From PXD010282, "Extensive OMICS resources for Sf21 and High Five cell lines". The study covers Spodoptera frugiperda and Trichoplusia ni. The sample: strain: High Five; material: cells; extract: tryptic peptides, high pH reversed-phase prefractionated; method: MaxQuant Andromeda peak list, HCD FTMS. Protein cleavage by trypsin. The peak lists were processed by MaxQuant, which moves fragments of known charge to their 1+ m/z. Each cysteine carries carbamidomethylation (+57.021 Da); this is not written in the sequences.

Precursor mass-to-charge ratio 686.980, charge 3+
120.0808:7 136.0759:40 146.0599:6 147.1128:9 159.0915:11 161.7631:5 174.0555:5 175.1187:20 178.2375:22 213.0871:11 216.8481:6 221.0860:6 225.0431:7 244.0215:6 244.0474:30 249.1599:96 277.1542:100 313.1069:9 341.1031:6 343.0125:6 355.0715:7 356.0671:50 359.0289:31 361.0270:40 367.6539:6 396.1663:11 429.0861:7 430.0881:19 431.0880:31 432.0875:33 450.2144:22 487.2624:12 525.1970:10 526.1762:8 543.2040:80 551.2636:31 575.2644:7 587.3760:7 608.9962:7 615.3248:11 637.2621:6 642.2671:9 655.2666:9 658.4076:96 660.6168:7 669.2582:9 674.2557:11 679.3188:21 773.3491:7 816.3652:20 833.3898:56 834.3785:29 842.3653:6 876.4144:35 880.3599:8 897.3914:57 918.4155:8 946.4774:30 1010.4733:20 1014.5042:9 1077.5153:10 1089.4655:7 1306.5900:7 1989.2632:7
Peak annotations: Imm-Y at 136.0759, Imm-W at 159.0915, y1 at 175.1187, a2 at 249.1599, b2 at 277.1542, y3 at 450.2144, y4-CH4SO at 487.2624, internal PDTND at 543.2040, y4 at 551.2636, y5-CH4SO at 615.3248, y5 at 679.3188, y6-CH4SO at 833.3898, y13++ at 842.3653, y6-NH3 at 880.3599, y6 at 897.3914, b8 at 918.4155, y7-CH4SO at 946.4774, y7 at 1010.4733, y8-CH4SO at 1077.5153, y10-CH4SO at 1306.5900
Top hit: YLVPDTNDMIW[Dioxidation]QTQM[Oxidation]R
Confidence: 90%
PTMs: dioxidation on W11 and oxidation on M15 | Chemical formula: C88H135N23O30S2 | Monoisotopic mass: 2057.9187 Da | Share of listed intensity explained: 49% | Cleavages seen: 9 of 15 | Residues the ladder does not order: Y1-L2, P4-D8, Q14-M15